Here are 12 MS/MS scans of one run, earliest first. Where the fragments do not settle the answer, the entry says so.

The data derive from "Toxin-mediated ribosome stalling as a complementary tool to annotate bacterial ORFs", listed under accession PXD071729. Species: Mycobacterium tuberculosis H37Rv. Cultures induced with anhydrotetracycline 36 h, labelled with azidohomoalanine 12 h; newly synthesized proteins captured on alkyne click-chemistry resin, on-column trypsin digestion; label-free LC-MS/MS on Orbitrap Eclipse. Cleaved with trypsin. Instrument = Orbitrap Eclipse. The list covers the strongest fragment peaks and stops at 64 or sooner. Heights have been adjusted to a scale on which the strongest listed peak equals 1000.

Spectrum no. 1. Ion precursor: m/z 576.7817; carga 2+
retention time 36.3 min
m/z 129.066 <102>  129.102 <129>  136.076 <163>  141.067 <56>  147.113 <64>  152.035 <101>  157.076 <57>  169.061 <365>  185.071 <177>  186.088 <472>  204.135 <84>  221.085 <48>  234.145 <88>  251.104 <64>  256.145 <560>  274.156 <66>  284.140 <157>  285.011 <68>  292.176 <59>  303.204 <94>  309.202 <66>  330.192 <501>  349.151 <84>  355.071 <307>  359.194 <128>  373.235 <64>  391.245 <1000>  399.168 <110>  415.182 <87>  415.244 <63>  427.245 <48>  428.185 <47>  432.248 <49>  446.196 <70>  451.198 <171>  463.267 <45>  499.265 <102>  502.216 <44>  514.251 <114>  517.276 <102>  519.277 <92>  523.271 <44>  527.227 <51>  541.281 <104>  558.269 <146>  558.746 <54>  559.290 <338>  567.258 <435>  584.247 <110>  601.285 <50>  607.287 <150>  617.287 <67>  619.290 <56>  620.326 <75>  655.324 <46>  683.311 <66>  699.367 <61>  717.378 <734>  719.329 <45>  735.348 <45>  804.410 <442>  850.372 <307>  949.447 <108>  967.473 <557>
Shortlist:
1) GQYSPTSEVGK (firm)
Molecular formula: C49H77N13O19
Order taken from the database: G1-Q2
Fragment ions: 129.102 (y1-H2O), 136.076 (immonium Y), 147.113 (y1), 169.061 (b2-NH3), 186.088 (b2), 204.135 (y2), 303.204 (y3), 349.151 (b3), 359.194 (y7++), 415.182 (PTSE internal), 432.248 (y4), 514.251 (PTSEV internal), 519.277 (y5), 620.326 (y6), 699.367 (y7-H2O), 717.378 (y7), 804.410 (y8), 967.473 (y9)

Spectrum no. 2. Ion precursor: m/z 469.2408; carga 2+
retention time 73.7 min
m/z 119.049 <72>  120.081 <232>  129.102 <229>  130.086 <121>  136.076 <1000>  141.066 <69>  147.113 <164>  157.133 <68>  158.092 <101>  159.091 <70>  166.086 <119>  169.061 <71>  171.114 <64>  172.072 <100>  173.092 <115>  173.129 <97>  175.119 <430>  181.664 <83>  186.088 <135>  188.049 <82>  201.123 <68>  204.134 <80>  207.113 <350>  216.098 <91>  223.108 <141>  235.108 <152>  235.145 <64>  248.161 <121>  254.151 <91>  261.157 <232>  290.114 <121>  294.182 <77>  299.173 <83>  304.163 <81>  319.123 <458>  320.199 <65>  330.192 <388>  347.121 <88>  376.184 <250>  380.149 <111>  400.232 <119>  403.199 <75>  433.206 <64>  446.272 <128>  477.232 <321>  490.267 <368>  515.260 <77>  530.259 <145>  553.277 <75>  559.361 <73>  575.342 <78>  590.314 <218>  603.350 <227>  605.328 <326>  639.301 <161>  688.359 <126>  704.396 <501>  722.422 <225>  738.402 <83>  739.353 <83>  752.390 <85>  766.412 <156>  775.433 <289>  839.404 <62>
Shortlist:
1) GNYLTVDR (firm)
Molecular formula: C40H64N12O14
Order taken from the database: G1-N2, T5-D7
Fragment ions: 136.076 (immonium Y), 158.092 (y1-NH3), 172.072 (b2), 175.119 (y1), 490.267 (y4), 603.350 (y5), 766.412 (y6)

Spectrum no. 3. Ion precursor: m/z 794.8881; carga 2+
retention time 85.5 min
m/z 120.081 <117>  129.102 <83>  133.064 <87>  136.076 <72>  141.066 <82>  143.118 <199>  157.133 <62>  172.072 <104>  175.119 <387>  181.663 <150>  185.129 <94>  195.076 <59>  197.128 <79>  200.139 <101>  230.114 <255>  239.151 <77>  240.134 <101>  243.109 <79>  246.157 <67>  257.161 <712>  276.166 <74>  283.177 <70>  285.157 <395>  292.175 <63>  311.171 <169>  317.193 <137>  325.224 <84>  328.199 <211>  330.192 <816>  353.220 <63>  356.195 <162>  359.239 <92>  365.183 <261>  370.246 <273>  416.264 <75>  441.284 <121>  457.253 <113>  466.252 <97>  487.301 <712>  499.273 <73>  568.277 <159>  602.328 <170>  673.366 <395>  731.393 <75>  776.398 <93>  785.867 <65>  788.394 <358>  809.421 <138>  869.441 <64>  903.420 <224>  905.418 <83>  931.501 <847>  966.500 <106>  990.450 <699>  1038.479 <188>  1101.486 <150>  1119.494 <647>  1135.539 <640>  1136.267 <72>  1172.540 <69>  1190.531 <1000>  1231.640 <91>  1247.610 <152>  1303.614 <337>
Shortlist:
1) GGGILAESDDADAVAAR selected as M+1 (good)
Molecular formula: C64H106N20O27
Order taken from the database: none
Fragment ions: 157.133 (LA-CO internal), 172.072 (b3), 175.119 (y1), 185.129 (LA internal), 246.157 (y2), 257.161 (a4), 285.157 (b4), 317.193 (y3), 416.264 (y4), 487.301 (y5), 602.328 (y6), 673.366 (y7), 785.867 (prec-NH3++), 788.394 (y8), 903.420 (y9), 990.450 (y10), 1119.494 (y11), 1190.531 (y12), 1303.614 (y13)

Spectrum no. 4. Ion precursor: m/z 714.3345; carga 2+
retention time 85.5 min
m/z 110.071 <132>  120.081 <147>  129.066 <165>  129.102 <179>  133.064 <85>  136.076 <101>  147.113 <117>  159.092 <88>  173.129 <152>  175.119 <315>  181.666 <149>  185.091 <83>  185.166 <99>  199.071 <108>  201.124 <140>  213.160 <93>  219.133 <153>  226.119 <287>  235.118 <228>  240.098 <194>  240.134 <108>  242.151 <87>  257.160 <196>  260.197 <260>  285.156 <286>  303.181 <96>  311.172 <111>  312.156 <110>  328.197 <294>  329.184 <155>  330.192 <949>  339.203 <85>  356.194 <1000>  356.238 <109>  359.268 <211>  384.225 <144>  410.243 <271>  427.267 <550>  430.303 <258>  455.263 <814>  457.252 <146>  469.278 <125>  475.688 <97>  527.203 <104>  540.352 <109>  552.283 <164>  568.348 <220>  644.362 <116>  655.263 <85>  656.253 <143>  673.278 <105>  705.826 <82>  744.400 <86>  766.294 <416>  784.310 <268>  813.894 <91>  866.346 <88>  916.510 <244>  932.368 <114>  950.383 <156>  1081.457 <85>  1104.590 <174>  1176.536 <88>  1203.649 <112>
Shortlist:
1) EQTC(+57.02)HQPSLQSL (good)
Molecular formula: C58H94N18O22S
Order taken from the database: E1-H5, P7-L9, S11-L12
Fragment ions: 110.071 (immonium H), 201.124 (y2-H2O), 219.133 (y2), 240.098 (b2-H2O), 329.184 (y3-H2O), 475.688 (b8-H2O++), 644.362 (y6), 656.253 (b5), 705.826 (prec-NH3++), 766.294 (b6-H2O), 784.310 (b6), 950.383 (b8-H2O), 1081.457 (b9)

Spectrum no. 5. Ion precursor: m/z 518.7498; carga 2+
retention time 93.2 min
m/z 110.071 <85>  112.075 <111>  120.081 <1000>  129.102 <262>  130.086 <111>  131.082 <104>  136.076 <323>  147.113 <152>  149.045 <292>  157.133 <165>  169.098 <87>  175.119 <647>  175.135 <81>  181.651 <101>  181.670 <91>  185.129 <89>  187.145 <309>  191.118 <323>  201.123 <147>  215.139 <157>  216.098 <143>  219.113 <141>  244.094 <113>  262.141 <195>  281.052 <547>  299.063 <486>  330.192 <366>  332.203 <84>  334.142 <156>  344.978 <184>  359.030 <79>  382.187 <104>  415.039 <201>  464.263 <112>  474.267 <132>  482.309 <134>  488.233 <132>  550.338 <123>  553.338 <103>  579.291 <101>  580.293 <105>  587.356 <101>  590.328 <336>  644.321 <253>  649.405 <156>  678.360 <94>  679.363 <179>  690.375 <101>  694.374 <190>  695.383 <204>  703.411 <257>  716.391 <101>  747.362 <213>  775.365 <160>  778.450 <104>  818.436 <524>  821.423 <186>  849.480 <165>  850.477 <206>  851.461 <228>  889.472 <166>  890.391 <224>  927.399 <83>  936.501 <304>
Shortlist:
1) RAMEVGMDK (good)
Molecular formula: C41H73N13O14S2
Order taken from the database: R1-E4, V5-G6
Fragment ions: 129.102 (y1-H2O), 130.086 (y1-NH3), 147.113 (y1), 262.141 (y2), 488.233 (b4), 644.321 (b6), 775.365 (b7), 890.391 (b8)

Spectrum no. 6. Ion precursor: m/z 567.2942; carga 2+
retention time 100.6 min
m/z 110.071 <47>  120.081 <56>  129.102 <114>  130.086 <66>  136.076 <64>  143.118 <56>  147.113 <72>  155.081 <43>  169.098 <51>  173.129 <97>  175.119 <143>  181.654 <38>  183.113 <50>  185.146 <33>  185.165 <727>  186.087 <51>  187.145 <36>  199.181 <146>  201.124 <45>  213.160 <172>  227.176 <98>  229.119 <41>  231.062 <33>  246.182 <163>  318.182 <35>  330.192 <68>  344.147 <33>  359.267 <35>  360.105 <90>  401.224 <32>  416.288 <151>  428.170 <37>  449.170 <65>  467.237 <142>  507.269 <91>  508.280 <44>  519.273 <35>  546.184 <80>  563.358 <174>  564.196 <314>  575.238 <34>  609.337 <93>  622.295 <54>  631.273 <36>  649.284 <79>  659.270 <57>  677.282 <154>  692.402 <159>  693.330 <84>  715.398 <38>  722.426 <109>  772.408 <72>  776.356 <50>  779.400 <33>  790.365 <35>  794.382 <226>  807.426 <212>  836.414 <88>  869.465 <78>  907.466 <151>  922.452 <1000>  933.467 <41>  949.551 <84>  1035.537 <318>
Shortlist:
1) SLPGM(+15.99)LMAAAR (good)
2) SLPGMLM(+15.99)AAAR (speculative)
Too few site-determining ions to place the modification firmly.
Molecular formula: C47H84N14O14S2
Order taken from the database: S1-L2, G4-L6, M7-A10
Fragment ions for the first candidate: 173.129 (a2), 175.119 (y1), 183.113 (b2-H2O), 201.124 (b2), 467.237 (y9++), 519.273 (y5), 715.398 (y7-CH4SO), 836.414 (y8), 869.465 (y9-CH4SO), 933.467 (y9)
Likely also present: VLDDEFGIVK, 2+, precursor 567.81. Ions: 147.113 (y1), 213.160 (b2), 246.182 (y2), 359.267 (y3), 416.288 (y4), 563.358 (y5), 692.402 (y6), 807.426 (y7), 922.452 (y8), 1035.537 (y9)

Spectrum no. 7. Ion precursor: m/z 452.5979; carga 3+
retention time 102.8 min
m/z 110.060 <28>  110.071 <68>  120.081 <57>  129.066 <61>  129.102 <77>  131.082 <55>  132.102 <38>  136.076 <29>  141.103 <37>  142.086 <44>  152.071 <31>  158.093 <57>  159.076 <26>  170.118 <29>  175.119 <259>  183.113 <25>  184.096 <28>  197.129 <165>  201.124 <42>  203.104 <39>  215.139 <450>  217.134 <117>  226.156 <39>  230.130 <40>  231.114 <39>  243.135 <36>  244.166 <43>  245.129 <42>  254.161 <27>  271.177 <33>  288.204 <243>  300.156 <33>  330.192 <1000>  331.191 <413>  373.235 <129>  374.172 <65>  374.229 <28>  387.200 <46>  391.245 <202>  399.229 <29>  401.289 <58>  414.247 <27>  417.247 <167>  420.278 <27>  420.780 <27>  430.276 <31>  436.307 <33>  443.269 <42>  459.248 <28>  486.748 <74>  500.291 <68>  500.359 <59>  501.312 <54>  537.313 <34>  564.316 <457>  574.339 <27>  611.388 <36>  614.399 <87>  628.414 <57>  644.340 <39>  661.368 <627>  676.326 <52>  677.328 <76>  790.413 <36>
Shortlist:
1) VAEVVLETLGTPK (tentative)
Fragment ions: 129.102 (y1-H2O), 226.156 (y2-H2O), 244.166 (y2), 300.156 (b3), 399.229 (b4), 611.388 (b6)

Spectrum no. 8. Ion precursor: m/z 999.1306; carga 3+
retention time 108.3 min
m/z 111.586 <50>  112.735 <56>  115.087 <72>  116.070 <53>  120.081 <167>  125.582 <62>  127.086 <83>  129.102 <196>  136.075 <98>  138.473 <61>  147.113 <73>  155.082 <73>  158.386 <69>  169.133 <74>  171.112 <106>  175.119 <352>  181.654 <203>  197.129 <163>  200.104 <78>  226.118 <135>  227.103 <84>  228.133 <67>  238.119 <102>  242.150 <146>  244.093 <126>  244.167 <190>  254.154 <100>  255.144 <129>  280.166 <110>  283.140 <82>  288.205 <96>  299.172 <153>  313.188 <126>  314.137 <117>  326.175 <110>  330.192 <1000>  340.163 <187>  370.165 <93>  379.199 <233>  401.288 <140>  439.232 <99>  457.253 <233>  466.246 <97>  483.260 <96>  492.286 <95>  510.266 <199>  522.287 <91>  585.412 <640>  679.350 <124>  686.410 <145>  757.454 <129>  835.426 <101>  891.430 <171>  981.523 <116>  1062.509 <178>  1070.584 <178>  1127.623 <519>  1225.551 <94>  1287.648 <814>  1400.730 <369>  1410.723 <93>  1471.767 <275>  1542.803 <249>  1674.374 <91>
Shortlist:
1) VAQLMAEYPGAWNPNQYGNPDNVGAYR (good)
Molecular formula: C133H191N37O41S
Order taken from the database: V1-A2, L4-Q16, Y17-N19, P20-D21, N22-V23, G24-Y26
Fragment ions: 136.075 (immonium Y), 171.112 (b2), 175.119 (y1), 299.172 (b3), 466.246 (y4), 679.350 (y6), 891.430 (y8), 1225.551 (y11)

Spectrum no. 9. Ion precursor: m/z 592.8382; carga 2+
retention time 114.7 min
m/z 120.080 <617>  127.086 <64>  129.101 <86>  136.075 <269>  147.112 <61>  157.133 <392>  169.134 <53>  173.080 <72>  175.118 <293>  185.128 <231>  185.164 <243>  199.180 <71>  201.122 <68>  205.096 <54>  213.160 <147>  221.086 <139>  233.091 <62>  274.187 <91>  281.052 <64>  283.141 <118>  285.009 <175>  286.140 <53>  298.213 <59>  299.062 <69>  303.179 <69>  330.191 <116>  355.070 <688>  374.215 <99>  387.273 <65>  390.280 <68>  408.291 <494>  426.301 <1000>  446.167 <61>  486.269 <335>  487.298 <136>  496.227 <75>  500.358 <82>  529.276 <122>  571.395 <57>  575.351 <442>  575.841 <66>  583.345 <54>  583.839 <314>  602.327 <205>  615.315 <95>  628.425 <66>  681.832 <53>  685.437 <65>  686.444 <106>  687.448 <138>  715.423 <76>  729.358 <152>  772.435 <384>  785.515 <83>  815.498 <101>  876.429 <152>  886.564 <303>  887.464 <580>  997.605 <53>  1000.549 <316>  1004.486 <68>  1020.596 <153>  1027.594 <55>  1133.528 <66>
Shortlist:
1) ALLDGLDLAGAR (firm)
Molecular formula: C51H89N15O17
Order taken from the database: A1-L2, G10-A11
Fragment ions: 157.133 (a2), 175.118 (y1), 185.128 (b2), 286.140 (LDG internal), 298.213 (b3), 303.179 (y3), 374.215 (y4), 487.298 (y5), 583.345 (b6), 583.839 (prec-H2O++), 602.327 (y6), 715.423 (y7), 772.435 (y8), 887.464 (y9), 1000.549 (y10)

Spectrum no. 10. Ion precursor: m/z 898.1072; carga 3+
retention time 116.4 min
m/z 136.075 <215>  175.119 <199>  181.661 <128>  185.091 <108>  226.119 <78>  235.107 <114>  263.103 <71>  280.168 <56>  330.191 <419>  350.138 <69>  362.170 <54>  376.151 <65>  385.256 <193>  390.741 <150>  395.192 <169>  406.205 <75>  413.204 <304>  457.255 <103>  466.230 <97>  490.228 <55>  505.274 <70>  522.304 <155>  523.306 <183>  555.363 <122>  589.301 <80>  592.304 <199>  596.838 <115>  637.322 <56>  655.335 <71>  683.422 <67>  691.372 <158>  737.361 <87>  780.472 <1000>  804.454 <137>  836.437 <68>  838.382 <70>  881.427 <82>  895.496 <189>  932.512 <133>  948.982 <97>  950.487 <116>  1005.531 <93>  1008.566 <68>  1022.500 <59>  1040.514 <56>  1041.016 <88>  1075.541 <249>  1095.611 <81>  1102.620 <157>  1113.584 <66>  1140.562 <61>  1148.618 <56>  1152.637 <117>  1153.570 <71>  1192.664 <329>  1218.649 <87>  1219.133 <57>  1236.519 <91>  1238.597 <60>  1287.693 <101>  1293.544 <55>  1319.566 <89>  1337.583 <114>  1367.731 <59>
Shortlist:
1) (-17.03)-QSLTADGWQHETYPSLDPQGLPLR (firm)
Molecular formula: C120H178N32O39
Order taken from the database: Q1-T4, A5-E11, G20-L21, P22-L23
Fragment ions: 136.075 (immonium Y), 175.119 (y1), 185.091 (PS internal), 226.119 (PQ internal), 385.256 (y3), 390.741 (y7++), 395.192 (b4-H2O), 413.204 (b4), 466.230 (b5-H2O), 555.363 (y5), 596.838 (y11++), 683.422 (y6), 780.472 (y7), 895.496 (y8), 1008.566 (y9), 1095.611 (y10), 1140.562 (y20++), 1192.664 (y11), 1236.519 (b11), 1238.597 (y22-H2O++), 1319.566 (b12-H2O), 1337.583 (b12)
Likely also present: DFVAGVAQSC(+57.02)EELGQGLQLVSVGSSR, 3+, precursor 898.44. Ions: 263.103 (b2), 362.170 (b3), 406.205 (y4), 490.228 (b5), 505.274 (y5), 589.301 (b6), 592.304 (y6), 691.372 (y7), 804.454 (y8), 932.512 (y9), 1102.620 (y11), 1287.693 (y13), 1293.544 (b12)

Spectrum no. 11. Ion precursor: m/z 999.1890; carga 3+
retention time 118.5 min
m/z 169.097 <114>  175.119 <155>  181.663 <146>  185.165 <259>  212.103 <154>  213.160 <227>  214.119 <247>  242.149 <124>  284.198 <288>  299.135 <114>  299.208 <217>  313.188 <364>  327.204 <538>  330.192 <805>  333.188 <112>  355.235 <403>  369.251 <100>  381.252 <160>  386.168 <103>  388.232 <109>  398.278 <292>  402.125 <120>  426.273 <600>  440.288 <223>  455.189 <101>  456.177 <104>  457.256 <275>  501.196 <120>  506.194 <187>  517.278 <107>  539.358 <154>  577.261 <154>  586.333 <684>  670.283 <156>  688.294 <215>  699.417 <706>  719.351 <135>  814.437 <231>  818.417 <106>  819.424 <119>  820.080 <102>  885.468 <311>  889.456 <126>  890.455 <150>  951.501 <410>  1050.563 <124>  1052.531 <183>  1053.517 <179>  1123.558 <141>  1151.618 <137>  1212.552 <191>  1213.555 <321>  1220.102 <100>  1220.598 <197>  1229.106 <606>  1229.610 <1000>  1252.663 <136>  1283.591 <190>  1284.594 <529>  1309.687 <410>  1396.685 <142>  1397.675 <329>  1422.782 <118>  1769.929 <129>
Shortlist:
1) IVAAALPNSSSSQPSYLGTTVHDLPGVGTR (firm)
Molecular formula: C130H211N37O44
Order taken from the database: I1-V2, P7-N8, S9-Q13, P14-Y16, P25-V27, G28-T29
Fragment ions: 175.119 (y1), 185.165 (a2), 212.103 (PN internal), 213.160 (b2), 214.119 (AAA internal), 242.149 (VAA internal), 284.198 (b3), 299.135 (PNS internal), 313.188 (VAAA internal), 327.204 (AAAL internal), 333.188 (y3), 355.235 (b4), 398.278 (a5), 426.273 (b5), 517.278 (y10-NH3++), 539.358 (b6), 586.333 (y6), 699.417 (y7), 814.437 (y8), 885.468 (y17++), 951.501 (y9), 1050.563 (y10), 1123.558 (y22++), 1151.618 (y11), 1220.102 (y24-H2O++), 1220.598 (y24-NH3++), 1229.106 (y24++), 1229.610 (y24++ M+1), 1252.663 (y12), 1309.687 (y13), 1422.782 (y14), 1769.929 (y17)
Likely also present: VDGNDVLAC(+57.02)YAVMAEAAAR, 2+, precursor 998.47. Ions: 386.168 (b4), 388.232 (y4), 501.196 (b5), 719.351 (y7), 818.417 (y8), 889.456 (y9), 1212.552 (y11), 1283.591 (y12)

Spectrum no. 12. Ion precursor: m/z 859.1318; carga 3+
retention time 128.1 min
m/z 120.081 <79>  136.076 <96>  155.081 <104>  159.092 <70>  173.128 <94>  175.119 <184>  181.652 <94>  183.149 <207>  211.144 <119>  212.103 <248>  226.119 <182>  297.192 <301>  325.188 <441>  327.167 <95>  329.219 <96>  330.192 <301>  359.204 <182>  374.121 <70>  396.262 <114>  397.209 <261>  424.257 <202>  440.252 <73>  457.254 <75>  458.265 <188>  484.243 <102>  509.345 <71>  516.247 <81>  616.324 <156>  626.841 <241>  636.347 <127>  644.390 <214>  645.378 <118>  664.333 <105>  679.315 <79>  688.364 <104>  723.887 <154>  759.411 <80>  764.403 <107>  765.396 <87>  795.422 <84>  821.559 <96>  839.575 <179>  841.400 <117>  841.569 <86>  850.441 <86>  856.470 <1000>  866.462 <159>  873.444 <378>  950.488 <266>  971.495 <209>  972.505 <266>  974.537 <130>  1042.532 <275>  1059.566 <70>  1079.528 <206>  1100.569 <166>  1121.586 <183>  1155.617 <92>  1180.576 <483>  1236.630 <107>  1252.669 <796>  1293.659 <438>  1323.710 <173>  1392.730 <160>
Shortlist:
1) ATAITPGLESPTIAPLADPDWVAIR (good)
Molecular formula: C117H187N29O36
Order taken from the database: A1-T5, P6-I13, W21-I24
Fragment ions: 155.081 (b2-H2O), 159.092 (immonium W), 175.119 (y1), 226.119 (b3-H2O), 397.209 (PGLE internal), 440.252 (b5-H2O), 458.265 (b5), 484.243 (PGLES internal), 626.841 (y11++), 644.390 (y5), 759.411 (y6), 856.470 (y7), 971.495 (y8), 1042.532 (y9), 1059.566 (y20++), 1121.586 (b12-H2O), 1155.617 (y10), 1252.669 (b13), 1323.710 (b14)
Likely also present: TVWEVVSDGLDYIQVGQTEVPSR, 3+, precursor 859.77. Ions: 359.204 (y3), 516.247 (b4), 688.364 (y6), 873.444 (y8), 972.505 (y9), 1100.569 (y10)